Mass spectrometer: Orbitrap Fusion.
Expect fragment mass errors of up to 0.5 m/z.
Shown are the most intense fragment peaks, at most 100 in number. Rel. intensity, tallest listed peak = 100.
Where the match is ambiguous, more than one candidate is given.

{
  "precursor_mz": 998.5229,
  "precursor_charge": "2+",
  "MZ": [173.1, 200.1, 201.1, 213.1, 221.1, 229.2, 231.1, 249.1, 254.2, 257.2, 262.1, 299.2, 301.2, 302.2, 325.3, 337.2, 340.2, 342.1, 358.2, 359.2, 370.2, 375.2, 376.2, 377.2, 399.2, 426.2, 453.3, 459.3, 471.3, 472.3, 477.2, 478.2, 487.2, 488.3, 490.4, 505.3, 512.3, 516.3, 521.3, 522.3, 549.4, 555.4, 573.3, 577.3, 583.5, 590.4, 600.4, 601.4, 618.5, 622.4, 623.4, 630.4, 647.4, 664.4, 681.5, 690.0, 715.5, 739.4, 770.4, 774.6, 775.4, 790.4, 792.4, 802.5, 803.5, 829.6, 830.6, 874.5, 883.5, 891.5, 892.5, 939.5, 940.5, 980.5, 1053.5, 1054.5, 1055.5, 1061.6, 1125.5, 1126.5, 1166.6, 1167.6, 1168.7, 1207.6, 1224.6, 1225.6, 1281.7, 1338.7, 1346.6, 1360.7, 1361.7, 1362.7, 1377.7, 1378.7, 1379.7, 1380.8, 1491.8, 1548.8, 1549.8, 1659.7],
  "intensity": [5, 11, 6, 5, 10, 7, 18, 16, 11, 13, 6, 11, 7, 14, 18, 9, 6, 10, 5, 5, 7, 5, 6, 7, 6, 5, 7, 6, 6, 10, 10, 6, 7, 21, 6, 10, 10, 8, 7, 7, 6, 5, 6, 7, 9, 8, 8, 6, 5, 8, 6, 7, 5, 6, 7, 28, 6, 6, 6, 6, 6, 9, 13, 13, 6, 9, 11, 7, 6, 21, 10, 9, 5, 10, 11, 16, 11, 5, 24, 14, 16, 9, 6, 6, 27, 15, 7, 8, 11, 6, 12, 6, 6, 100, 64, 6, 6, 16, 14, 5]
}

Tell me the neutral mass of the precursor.
Take the m/z, subtract 1.00728, multiply what remains by 2, and you get 1995.031 Da.

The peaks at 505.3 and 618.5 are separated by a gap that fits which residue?
Between the peaks lies a gap of 113.2, matching leucine or isoleucine (L/I), for which the residue mass is 113.1.

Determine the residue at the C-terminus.
Lysine (K)

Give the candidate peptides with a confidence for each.
FTAQGLPDLNHSQVYAVK(+8)
Match confidence: high, 99%

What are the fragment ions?
221.1 a2, 231.1 b2-18, 249.1 b2, 254.2 y2, 302.2 b3-18, 325.3 y3, 471.3 y4-17, 477.2 a5, 487.2 b5-18, 488.3 y4, 505.3 b5, 590.4 a6, 600.4 b6-18, 618.5 b6, 690.0 y12^2+, 802.5 y7, 803.5 y7 isotope, 874.5 y16^2+, 939.5 y8, 940.5 y8 isotope, 1053.5 y9, 1166.6 y10, 1167.6 y10 isotope, 1360.7 y12-18, 1361.7 y12-17, 1362.7 y12-17 isotope, 1378.7 y12, 1379.7 y12 isotope, 1548.8 y14, 1549.8 y14 isotope

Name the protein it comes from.
Regulator of nonsense transcripts 1 (UPF1, Q92900), residues 474 to 491.

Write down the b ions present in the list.
b2, b5 and b6.